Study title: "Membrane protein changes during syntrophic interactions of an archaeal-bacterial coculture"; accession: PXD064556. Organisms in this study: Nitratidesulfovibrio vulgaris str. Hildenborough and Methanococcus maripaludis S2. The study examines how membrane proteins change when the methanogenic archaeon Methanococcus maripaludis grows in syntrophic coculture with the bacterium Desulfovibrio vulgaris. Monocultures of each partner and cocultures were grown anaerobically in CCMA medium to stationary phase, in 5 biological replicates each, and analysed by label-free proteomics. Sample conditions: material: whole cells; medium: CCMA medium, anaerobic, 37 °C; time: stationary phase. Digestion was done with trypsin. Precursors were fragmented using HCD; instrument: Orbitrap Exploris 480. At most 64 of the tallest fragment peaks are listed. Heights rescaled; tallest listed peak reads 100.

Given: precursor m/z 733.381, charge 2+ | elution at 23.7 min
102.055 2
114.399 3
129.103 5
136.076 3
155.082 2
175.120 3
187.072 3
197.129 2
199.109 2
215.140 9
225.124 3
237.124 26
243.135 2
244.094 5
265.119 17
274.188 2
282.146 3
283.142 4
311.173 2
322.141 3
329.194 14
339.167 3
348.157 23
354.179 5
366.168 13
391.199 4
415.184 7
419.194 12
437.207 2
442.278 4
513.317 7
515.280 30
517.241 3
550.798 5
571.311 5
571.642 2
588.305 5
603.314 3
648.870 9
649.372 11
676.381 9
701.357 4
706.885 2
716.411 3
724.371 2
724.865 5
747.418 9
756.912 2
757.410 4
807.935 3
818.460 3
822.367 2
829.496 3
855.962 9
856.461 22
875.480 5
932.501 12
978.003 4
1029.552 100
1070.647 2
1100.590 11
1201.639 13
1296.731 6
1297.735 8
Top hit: TYTAPGGAAYALPGR (very strong)
Elemental formula: C66H100N18O20
Calculated mass: 1464.7361 Da
Cleavages seen: 12 of 14
Observed mass: 1464.747 Da
Residues the ladder does not order: T1-Y2, P13-G14
Peak labels: immonium Y at 136.076, internal PG at 155.082, y1 at 175.120, a2 at 237.124, b2 at 265.119, internal APGG at 283.142, y3 at 329.194, b3-H2O at 348.157, internal PGGAA at 354.179, b3 at 366.168, b4-H2O at 419.194, b4 at 437.207, y4 at 442.278, y5 at 513.317, y11++ at 515.280, internal PGGAAY at 517.241, y12++ at 550.798, y6 at 676.381, precursor-H2O++ at 724.371, precursor-NH3++ at 724.865, y7 at 747.418, y8 at 818.460, y9 at 875.480, y10 at 932.501, y11 at 1029.552, y12 at 1100.590, y13 at 1201.639